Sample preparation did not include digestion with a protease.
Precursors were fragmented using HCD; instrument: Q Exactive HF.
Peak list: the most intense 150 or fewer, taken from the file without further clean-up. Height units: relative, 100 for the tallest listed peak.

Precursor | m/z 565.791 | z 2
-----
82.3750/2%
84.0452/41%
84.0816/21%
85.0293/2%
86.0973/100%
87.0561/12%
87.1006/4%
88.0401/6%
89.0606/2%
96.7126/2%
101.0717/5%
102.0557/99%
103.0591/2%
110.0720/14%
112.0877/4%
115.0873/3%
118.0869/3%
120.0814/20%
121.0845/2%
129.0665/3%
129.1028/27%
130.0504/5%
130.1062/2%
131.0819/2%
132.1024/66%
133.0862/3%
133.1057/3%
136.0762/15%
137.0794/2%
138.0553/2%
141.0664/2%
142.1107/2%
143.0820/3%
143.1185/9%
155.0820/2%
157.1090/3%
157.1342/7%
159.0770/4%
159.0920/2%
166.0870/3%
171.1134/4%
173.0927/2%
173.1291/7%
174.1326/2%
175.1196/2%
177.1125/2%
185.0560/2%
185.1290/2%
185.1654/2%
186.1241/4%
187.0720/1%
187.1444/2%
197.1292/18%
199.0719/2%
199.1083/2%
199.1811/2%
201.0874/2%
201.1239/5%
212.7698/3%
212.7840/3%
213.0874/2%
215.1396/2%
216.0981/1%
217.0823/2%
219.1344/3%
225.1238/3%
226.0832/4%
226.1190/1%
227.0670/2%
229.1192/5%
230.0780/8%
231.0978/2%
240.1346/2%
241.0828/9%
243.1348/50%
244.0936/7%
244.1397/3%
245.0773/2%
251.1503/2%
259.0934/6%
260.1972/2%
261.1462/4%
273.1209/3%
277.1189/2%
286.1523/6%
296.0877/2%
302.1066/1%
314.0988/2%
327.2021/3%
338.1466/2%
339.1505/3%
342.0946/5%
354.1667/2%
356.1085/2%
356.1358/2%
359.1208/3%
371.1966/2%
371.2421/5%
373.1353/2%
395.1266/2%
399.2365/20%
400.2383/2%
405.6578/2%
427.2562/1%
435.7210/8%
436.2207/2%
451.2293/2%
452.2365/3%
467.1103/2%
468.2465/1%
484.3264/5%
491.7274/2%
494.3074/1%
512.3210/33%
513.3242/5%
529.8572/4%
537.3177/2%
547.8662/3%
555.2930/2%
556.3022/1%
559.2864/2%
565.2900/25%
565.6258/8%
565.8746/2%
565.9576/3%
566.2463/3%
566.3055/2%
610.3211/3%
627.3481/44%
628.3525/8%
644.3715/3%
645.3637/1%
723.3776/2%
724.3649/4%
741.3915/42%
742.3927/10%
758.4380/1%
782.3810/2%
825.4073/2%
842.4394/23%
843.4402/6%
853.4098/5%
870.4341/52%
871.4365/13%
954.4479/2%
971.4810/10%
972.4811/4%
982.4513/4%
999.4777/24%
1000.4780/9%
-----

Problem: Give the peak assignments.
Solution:
132.1024	y1 +L
261.1462	y2 +E
286.1523	b2 +RE
399.2365	b3 +L
512.3210	b4 +L
627.3481	b5 +D
741.3915	b6 +N
371.1966	b6^2
870.4341	b7 +E
435.7210	b7^2
999.4777	b8 +E
243.1348	y2-H2O
494.3074	b4-H2O
610.3211	b5-NH3
723.3776	b6-H2O
724.3649	b6-NH3
853.4098	b7-NH3
982.4513	b8-NH3
491.7274	b8-NH3^2
371.2421	a3
484.3264	a4
842.4394	a7
971.4810	a8
201.1239	LD-CO internal
216.0981	NE-CO internal
226.0832	NE-H2O internal
229.1192	LD internal
230.0780	DN internal
231.0978	EE-CO internal
241.0828	EE-H2O internal
244.0936	NE internal
259.0934	EE internal
359.1208	DNE internal
373.1353	NEE internal
84.0452	imm E-H2O
86.0973	imm L/I
87.0561	imm N
88.0401	imm D
102.0557	imm E
112.0877	imm R-NH3
87.1006	imm L/I isotope
103.0591	imm E isotope
133.1057	y1 isotope
244.1397	y2-H2O isotope
400.2383	b3 isotope
436.2207	b7^2 isotope
513.3242	b4 isotope
628.3525	b5 isotope
742.3927	b6 isotope
843.4402	a7 isotope
871.4365	b7 isotope
972.4811	a8 isotope
1000.4780	b8 isotope

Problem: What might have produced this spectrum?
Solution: RELLDNEEL
Confidence: 99%